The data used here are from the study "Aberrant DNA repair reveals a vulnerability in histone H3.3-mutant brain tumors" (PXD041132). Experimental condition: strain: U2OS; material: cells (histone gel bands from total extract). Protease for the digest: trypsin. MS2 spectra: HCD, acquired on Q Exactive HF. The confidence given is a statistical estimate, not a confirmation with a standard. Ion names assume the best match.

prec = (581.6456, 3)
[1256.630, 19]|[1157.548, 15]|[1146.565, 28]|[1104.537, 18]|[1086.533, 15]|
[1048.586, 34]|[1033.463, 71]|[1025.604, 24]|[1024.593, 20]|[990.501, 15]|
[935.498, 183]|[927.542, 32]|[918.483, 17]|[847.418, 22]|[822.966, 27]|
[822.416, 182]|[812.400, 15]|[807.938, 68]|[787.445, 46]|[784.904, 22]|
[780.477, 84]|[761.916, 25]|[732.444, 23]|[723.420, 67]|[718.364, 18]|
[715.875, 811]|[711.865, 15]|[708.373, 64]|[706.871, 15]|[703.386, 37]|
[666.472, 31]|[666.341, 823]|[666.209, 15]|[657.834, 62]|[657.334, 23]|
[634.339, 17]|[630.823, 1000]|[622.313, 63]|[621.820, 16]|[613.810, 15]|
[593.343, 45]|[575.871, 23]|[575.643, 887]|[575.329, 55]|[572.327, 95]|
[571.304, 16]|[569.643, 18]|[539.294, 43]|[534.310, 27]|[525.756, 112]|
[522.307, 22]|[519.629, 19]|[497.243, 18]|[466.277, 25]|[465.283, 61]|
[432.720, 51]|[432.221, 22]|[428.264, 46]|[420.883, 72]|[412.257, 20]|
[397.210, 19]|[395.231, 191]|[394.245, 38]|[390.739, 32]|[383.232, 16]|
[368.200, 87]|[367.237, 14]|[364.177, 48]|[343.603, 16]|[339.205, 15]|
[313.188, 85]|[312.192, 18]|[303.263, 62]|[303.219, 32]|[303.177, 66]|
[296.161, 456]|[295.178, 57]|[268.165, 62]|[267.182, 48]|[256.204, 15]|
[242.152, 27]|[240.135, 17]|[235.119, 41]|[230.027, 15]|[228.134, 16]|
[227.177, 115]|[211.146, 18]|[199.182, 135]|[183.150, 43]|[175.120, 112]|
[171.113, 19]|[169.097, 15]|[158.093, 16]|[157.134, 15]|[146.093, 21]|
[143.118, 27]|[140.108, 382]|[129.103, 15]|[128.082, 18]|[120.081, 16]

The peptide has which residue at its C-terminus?
Arginine, symbol R.

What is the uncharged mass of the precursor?
1741.915 Da; that is (m/z − 1.00728) times 3.

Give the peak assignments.
630.823 = y(11) 2+, 575.643 = precursor-H2O 3+, 666.341 = y(12) 2+, 715.875 = y(13) 2+, 296.161 = b(2)-NH3, 395.231 = b(3)-NH3, 175.120 = y(1), 525.756 = y(9) 2+, 368.200 = y(6) 2+, 313.188 = b(2), 1033.463 = y(9)-NH3, 807.938 = y(14) 2+, 303.177 = y(3), 622.313 = y(11)-NH3 2+, 657.834 = y(12)-NH3 2+, 268.165 = int(VAP), 465.283 = b(4)-H2O, 295.178 = b(2)-H2O, 432.720 = y(7) 2+, 183.150 = int(PL-CO), 394.245 = b(3)-H2O, 1146.565 = y(10)-NH3, 242.152 = b(4) 2+, 143.118 = int(VA-CO), 732.444 = b(7)-H2O, 657.334 = y(12)-H2O 2+, 432.221 = y(4), 784.904 = b(14) 2+, 847.418 = y(7)-NH3, 412.257 = b(3), 171.113 = int(VA), 397.210 = int(PLGE), 718.364 = y(6)-NH3, 211.146 = int(PL), 497.243 = y(8) 2+, 571.304 = y(5)-NH3, 621.820 = y(11)-H2O 2+, 120.081 = Imm-F, 158.093 = y(1)-NH3, 169.097 = int(AP), 339.205 = int(APLG), 706.871 = y(13)-H2O 2+

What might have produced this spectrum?
- QK(prop)VAPLGEEFREGAR: 90%

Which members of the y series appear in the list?
y1, y3, y4, y6, y7, y8, y9, y11, y12, y13 and y14.

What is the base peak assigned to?
m/z 630.823, ion y(11) 2+, the last 11 residues (PLGEEFREGAR), charge 2+.

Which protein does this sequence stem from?
Apolipoprotein A-I (APOA1, P15497, Bos taurus), residues 140 to 154.

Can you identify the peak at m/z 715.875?
The peak at m/z 715.875 belongs to y(13) 2+, i.e. the last 13 residues (VAPLGEEFREGAR), charge 2+.